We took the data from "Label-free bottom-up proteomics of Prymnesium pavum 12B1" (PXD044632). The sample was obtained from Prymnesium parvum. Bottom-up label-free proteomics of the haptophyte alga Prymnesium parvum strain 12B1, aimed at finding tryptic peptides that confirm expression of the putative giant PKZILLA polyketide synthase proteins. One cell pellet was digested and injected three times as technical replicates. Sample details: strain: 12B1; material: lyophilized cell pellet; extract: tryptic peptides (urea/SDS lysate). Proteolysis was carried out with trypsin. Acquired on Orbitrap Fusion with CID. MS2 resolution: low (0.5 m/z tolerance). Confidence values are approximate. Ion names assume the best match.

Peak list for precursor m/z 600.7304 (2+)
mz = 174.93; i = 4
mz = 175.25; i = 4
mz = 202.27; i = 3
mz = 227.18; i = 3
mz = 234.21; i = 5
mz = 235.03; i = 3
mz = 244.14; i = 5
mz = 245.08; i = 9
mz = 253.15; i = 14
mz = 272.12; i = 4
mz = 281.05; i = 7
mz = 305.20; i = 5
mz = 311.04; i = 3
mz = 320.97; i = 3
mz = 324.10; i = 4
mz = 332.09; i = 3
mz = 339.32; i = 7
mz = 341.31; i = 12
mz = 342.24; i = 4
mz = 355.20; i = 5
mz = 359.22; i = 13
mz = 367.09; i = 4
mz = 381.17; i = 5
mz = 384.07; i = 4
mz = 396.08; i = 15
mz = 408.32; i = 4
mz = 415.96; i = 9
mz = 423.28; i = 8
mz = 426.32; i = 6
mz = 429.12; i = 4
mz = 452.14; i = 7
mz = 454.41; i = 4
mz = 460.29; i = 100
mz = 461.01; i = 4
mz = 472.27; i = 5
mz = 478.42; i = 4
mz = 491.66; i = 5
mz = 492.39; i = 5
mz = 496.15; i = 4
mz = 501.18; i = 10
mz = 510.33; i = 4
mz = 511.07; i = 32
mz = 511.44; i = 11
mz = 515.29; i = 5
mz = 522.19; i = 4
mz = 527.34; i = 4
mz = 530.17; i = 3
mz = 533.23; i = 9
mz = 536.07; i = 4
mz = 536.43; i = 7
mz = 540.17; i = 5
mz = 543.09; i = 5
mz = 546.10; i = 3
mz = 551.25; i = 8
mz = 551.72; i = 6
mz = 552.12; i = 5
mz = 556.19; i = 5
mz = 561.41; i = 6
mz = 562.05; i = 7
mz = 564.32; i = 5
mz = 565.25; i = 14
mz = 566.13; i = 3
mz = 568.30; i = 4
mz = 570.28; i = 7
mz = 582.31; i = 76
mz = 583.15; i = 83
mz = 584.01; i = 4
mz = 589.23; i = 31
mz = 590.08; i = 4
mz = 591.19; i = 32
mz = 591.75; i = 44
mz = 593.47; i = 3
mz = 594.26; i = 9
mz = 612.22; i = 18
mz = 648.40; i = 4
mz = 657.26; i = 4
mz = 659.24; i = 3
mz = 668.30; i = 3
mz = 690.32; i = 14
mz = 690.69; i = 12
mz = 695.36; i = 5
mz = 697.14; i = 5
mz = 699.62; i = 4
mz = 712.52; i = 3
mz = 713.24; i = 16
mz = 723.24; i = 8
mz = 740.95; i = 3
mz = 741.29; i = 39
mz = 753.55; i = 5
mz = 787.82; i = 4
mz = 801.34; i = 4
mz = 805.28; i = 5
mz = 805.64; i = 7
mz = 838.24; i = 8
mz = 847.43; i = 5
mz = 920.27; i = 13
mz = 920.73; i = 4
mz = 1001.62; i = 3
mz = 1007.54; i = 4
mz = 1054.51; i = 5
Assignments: 175.25 is y1+ | 460.29 is y4+ | 589.23 is y5+ | 690.32 is y6+ | 805.28 is y7+ | 920.27 is y8+ | 281.05 is b2+ | 396.08 is b3+ | 511.07 is b4+ | 612.22 is b5+ | 741.29 is b6+ | 838.24 is b7+ | 244.14 is y2-H2O+ | 245.08 is y2-NH3+ | 594.26 is b5-H2O+ | 723.24 is b6-H2O+ | 253.15 is a2+ | 713.24 is a6+ | 591.75 is parent-H2O++ | 590.08 is y5+ isotope
Best candidate: C(pyrocam)HDDTEPTSR
Confidence in the match: more likely than not, 75%
Competing matches: none in contention
Measured neutral mass: 1199.446 Da